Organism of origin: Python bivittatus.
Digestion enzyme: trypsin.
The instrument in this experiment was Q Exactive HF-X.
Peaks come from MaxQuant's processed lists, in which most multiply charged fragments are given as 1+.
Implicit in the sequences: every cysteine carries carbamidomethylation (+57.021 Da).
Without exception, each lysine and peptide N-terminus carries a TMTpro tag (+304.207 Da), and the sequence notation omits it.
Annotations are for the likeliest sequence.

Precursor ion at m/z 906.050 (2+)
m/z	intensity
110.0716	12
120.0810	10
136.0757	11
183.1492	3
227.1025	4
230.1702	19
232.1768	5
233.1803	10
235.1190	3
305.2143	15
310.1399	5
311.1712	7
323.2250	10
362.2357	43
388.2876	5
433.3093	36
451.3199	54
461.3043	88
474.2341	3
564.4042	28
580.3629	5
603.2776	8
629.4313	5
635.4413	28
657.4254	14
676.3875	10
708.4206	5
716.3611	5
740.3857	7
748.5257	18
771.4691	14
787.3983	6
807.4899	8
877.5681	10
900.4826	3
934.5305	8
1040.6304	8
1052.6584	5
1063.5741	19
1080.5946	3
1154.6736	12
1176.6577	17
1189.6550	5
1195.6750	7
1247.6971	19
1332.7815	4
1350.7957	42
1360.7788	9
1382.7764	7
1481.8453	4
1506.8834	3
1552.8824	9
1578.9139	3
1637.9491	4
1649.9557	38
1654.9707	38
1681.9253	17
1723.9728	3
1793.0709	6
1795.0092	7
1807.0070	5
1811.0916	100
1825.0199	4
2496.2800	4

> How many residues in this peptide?
11 residues long.

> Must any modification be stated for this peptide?
None to report.

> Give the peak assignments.
precursor at 1811.0916, b2 at 461.3043, y1 at 451.3199, b1 at 362.2357, y9 at 1350.7957, a2 at 433.3093, y2 at 564.4042, y3 at 635.4413, b7 at 1063.5741, b9 at 1247.6971, y4 at 748.5257, b8 at 1176.6577, intact tag at 305.2143, b4 at 657.4254, b5 at 771.4691, y7 at 1154.6736, immonium Y at 136.0757, y5 at 877.5681, b10 at 1360.7788, b6 at 934.5305, y6 at 1040.6304, PVNYE internal at 603.2776, PVN internal at 311.1712, PVNYEL internal at 716.3611, a4 at 629.4313, y9-H2O at 1332.7815, PVNY internal at 474.2341

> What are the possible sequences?
- GVPVNYELALK: almost certain, 99%

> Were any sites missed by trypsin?
The peptide contains none.

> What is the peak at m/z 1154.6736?
The peak at m/z 1154.6736 belongs to y7, i.e. the last 7 residues (NYELALK), charge 1+.

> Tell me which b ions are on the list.
b1, b2, b4, b5, b6, b7, b8, b9 and b10.